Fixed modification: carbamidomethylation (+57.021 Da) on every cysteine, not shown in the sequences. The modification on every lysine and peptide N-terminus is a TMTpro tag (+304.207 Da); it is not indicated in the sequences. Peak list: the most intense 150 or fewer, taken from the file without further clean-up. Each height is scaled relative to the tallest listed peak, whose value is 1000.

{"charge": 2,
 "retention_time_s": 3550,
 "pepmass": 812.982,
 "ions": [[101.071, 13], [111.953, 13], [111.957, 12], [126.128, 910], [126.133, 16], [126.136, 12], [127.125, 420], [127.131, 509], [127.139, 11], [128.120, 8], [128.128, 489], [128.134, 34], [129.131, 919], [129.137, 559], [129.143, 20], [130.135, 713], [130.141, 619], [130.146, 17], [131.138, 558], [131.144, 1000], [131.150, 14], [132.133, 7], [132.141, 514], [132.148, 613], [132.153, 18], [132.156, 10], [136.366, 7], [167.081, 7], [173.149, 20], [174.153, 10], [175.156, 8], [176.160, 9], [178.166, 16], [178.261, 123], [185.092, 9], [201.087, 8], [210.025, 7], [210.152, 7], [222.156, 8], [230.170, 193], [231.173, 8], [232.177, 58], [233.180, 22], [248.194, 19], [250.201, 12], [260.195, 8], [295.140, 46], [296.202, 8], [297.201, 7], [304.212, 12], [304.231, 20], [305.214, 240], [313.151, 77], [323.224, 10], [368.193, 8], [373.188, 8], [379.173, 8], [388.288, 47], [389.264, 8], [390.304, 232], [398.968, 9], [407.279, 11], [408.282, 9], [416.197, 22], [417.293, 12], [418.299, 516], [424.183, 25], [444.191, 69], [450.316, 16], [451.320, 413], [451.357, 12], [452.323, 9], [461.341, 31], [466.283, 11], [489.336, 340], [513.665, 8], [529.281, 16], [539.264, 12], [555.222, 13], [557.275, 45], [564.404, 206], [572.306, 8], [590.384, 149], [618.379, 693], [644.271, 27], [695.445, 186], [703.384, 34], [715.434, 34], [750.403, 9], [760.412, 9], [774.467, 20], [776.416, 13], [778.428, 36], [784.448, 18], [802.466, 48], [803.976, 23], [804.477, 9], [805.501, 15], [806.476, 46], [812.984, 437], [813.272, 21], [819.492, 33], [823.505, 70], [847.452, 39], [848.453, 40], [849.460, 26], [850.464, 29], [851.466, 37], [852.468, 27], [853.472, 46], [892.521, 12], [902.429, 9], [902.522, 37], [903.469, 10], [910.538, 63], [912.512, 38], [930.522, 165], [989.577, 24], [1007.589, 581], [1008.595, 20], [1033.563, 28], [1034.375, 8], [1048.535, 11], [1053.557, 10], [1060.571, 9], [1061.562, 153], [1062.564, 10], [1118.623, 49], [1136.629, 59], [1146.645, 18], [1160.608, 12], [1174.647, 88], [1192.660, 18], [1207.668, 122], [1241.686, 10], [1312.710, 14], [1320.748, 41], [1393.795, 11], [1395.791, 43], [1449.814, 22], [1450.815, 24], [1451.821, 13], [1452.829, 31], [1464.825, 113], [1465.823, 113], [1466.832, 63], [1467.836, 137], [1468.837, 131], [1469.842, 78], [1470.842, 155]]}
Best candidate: LAEPSQMLK
Probability correct: 0.99
Chemical formula: C60[13C]14H127N13[15N]4O20S
Calculated monoisotopic mass: 1623.9515 Da
Protein match: Catenin beta-1 (Ctnnb1, Q02248)
Residues: 125-133
Species: Mus musculus
Residues whose order the peaks leave open: none
What each peak is: 131.144 (reporter ion); 129.131 (reporter ion); 126.128 (reporter ion); 130.135 (reporter ion); 618.379 (b3); 130.141 (reporter ion); 132.148 (reporter ion); 1007.589 (y6); 129.137 (reporter ion); 131.138 (reporter ion); 418.299 (b1); 132.141 (reporter ion); 127.131 (reporter ion); 128.128 (reporter ion); 812.984 (precursor^2); 127.125 (reporter ion); 451.320 (y1); 489.336 (b2); 305.214 (cleaved tag); 390.304 (a1); 564.404 (y2); 695.445 (y3); 930.522 (b6); 1061.562 (b7); 590.384 (a3); 1207.668 (y8); 1174.647 (b8); 313.151 (int PSQ); 823.505 (y4); 444.191 (int PSQM); 910.538 (y5); 1136.629 (y7); 1118.623 (y7-18); 802.466 (b5); 295.140 (int PSQ-18); 806.476 (y4-17); 557.275 (int PSQML); 912.512 (b6-18); 902.522 (a6); 715.434 (b4); 128.134 (reporter ion); 461.341 (a2); 1033.563 (a7); 989.577 (y6-18); 803.976 (precursor-18^2); 129.143 (reporter ion); 774.467 (a5); 1008.595 (y6 isotope); 1146.645 (a8); 132.153 (reporter ion); 784.448 (b5-18); 130.146 (reporter ion); 126.133 (reporter ion); 131.150 (reporter ion); 101.071 (Q immonium); 892.521 (y5-18); 126.136 (reporter ion); 127.139 (reporter ion); 1062.564 (b7 isotope); 185.092 (int PS); 804.477 (precursor-18^2 isotope); 452.323 (y1 isotope); 201.087 (int AE); 373.188 (int QML); 167.081 (int PS-18); 132.133 (reporter ion)

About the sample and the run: Source organism: Mus musculus. Sample conditions: material: heart. The protein sample was treated with trypsin for digestion. Precursors were fragmented using HCD; instrument: Orbitrap Fusion Lumos.